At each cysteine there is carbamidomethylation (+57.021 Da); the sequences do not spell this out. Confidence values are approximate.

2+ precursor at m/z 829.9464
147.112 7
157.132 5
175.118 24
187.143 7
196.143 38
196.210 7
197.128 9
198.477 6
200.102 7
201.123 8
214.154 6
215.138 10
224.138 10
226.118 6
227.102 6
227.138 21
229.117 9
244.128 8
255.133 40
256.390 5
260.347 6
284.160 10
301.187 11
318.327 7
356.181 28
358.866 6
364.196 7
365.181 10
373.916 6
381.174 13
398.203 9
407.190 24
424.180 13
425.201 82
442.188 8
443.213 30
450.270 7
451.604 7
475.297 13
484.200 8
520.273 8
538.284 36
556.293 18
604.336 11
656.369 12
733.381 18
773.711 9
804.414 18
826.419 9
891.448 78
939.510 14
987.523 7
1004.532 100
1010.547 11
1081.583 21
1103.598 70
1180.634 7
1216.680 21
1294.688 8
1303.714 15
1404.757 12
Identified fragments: y1+ 175.118; y4+ 475.297; y5+ 604.336; y6+ 733.381; y7+ 804.414; y8+ 891.448; y9+ 1004.532; y10+ 1103.598; y11+ 1216.680; y12+ 1303.714; y13+ 1404.757; b2+ 255.133; b3+ 356.181; b4+ 443.213; b5+ 556.293; b4-H2O+ 425.201; b5-H2O+ 538.284; a2+ 227.138; int(SL) 201.123; int(TAK) 301.187
Top hit: [Delta:H(2)C(2)]-LDTSLVISAEETAKR
Probability: 0.90
PTMs: an acetaldehyde adduct on the N-terminus; Monoisotopic mass: 1657.8887 Da; Error: -6.3 ppm; Matched intensity: 62%; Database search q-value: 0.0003; Organism: Flavobacterium johnsoniae; Observed mass: 1657.878 Da; Order not shown by the fragments: L1-D2, T12-K14

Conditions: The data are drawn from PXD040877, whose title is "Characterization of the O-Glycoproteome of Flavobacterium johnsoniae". organism=Flavobacterium johnsoniae UW101. Sample conditions: strain: UW101; material: soluble fraction; extract: SDS-PAGE gel bands, trypsin digest. Proteins were digested with trypsin. MS used: Orbitrap Fusion Lumos.